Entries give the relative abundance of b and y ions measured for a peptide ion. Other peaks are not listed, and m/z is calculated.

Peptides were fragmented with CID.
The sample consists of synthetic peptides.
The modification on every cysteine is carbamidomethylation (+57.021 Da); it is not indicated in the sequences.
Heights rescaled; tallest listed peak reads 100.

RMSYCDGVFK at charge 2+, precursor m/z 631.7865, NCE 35
288.149 2 b2+
294.181 41 y2+
349.641 1 b5++
363.168 1 y6++
375.181 1 b3+
393.250 3 y3+
407.155 1 b6++
435.665 2 b7++
450.271 72 y4+
485.199 5 b8++
488.216 1 y8++
538.244 5 b4+
553.736 1 y9++
558.734 1 b9++
565.298 4 y5+
698.275 5 b5+
725.329 3 y6+
813.302 100 b6+
870.323 22 b7+
888.392 3 y7+
969.392 100 b8+
975.424 4 y8+
1106.464 5 y9+
1116.460 46 b9+

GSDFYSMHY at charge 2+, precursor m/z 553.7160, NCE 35
182.081 33 y1+
260.088 6 b3+
269.110 1 y4++
319.140 4 y2+
350.642 1 y5++
407.156 24 b4+
424.176 100 y6++
450.181 7 y3+
463.179 10 b8++
481.689 6 y7++
525.205 3 y8++
537.213 35 y4+
570.219 16 b5+
657.251 3 b6+
700.276 63 y5+
788.292 2 b7+
847.344 38 y6+
925.351 18 b8+
962.371 8 y7+

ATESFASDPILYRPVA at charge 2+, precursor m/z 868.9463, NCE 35
286.176 7 y3+
302.135 2 b3+
389.167 2 b4+
442.277 28 y4+
522.298 2 y9++
536.235 2 b5+
565.814 3 y10++
601.332 1 y11++
605.341 29 y5+
607.272 6 b6+
694.304 13 b7+
718.383 32 y13++
718.425 32 y6+
726.362 6 b13++
774.888 29 b14++
782.904 10 y14++
809.331 40 b8+
824.422 100 b15++
831.509 14 y7+
833.428 23 y15++
906.384 4 b9+
928.561 45 y8+
1019.468 17 b10+
1043.588 21 y9+
1130.620 21 y10+
1132.552 13 b11+
1201.658 8 y11+
1295.615 19 b12+
1348.726 3 y12+
1435.758 1 y13+
1451.717 27 b13+
1548.769 1 b14+
1564.801 1 y14+

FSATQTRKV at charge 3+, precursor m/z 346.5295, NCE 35
118.086 1 y1+
123.594 1 y2++
201.645 1 y3++
235.108 13 b2+
246.181 1 y2+
252.169 1 y4++
306.145 1 b3+
396.704 2 b7++
402.240 36 y7++
402.282 36 y3+
407.193 1 b4+
445.756 100 y8++
460.751 1 b8++
503.330 1 y4+
535.251 1 b5+
631.389 1 y5+
732.436 1 y6+
792.400 1 b7+

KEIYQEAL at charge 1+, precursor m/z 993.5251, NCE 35
332.182 1 y3+
371.229 4 b3+
460.240 1 y4+
534.292 18 b4+
623.304 6 y5+
662.351 19 b5+
736.388 3 y6+
791.393 57 b6+
862.430 100 b7+
865.430 2 y7+

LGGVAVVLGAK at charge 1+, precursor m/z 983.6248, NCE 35
275.171 2 y3+
327.203 11 b4+
388.255 80 y4+
398.240 30 b5+
487.324 88 y5+
497.308 100 b6+
586.392 38 y6+
596.377 94 b7+
657.429 42 y7+
709.461 43 b8+
756.498 8 y8+
766.482 34 b9+
813.519 34 y9+
837.519 57 b10+
870.541 11 y10+

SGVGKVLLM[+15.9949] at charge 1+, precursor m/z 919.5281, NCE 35
279.137 1 y2+
301.151 1 b4+
392.221 1 y3+
429.246 10 b5+
491.290 1 y4+
528.314 27 b6+
619.385 2 y5+
641.398 33 b7+
676.406 8 y6+
754.482 100 b8+
775.475 2 y7+
832.496 1 y8+

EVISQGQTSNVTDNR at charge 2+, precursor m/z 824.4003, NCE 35
289.162 32 y2+
342.202 12 b3+
403.194 1 y7++
404.189 22 y3+
429.234 3 b4+
505.237 100 y4+
546.257 1 y10++
557.293 12 b5+
604.305 25 y5+
610.287 8 y11++
614.314 6 b6+
653.803 58 y12++
710.345 66 y13++
718.348 34 y6+
742.373 14 b7+
759.879 1 y14++
805.380 52 y7+
843.421 8 b8+
906.428 57 y8+
930.453 7 b9+
1034.486 15 y9+
1044.496 9 b10+
1091.508 94 y10+
1143.564 52 b11+
1219.566 11 y11+
1244.612 11 b12+
1306.598 32 y12+
1359.639 10 b13+
1419.682 3 y13+
1473.682 4 b14+

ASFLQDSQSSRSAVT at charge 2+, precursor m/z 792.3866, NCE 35
290.171 1 y3+
306.145 1 b3+
377.203 1 y4+
418.217 1 y8++
419.229 3 b4+
519.247 1 y10++
533.304 6 y5+
547.287 3 b5+
583.276 1 y11++
604.289 4 b11++
620.336 6 y6+
639.818 4 y12++
647.805 4 b12++
662.314 4 b6+
683.323 42 b13++
707.368 9 y7+
713.352 3 y13++
732.857 100 b14++
749.346 2 b7+
756.868 1 y14++
835.427 3 y8+
877.405 4 b8+
922.459 6 y9+
964.437 4 b9+
1037.486 8 y10+
1051.469 3 b10+
1165.544 6 y11+
1207.570 8 b11+
1278.628 1 y12+
1294.602 2 b12+
1365.639 8 b13+
1425.697 1 y13+
1464.708 1 b14+

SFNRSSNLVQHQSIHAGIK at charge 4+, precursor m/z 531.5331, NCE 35
159.113 1 y3++
175.776 1 y5+++
213.471 1 y6+++
235.108 5 b2+
242.482 1 y7+++
253.130 1 b4++
260.197 1 y2+
263.161 3 y5++
285.168 1 y8+++
296.646 1 b5++
317.218 2 y3+
330.854 2 y9+++
340.162 1 b6++
349.151 1 b3+
363.219 1 y7++
373.540 1 y10+++
388.255 9 y4+
397.183 3 b7++
406.563 5 y11+++
424.214 1 b11+++
427.248 4 y8++
444.258 7 y12+++
453.725 11 b8++
482.272 3 y13+++
495.778 14 y9++
495.911 14 b13+++
503.259 4 b9++
505.252 3 b4+
511.283 2 y14+++
525.314 15 y5+
540.294 1 y15+++
559.807 17 y10++
567.289 1 b10++
579.292 4 b15+++
592.284 5 b5+
592.327 5 y16+++
602.971 3 b16+++
609.341 32 y11++
621.978 5 b17+++
630.342 100 y17+++
638.398 1 y6+
659.673 8 b18+++
665.883 21 y12++
679.316 11 b6+
679.364 11 y18+++
699.847 1 b12++
722.905 12 y13++
725.430 4 y7+
743.363 4 b13++
766.421 1 y14++
793.359 8 b7+
799.905 3 b14++
809.937 1 y15++
853.489 3 y8+
868.435 1 b15++
906.443 8 b8+
932.464 1 b17++
990.548 1 y9+
1005.511 2 b9+
1133.570 1 b10+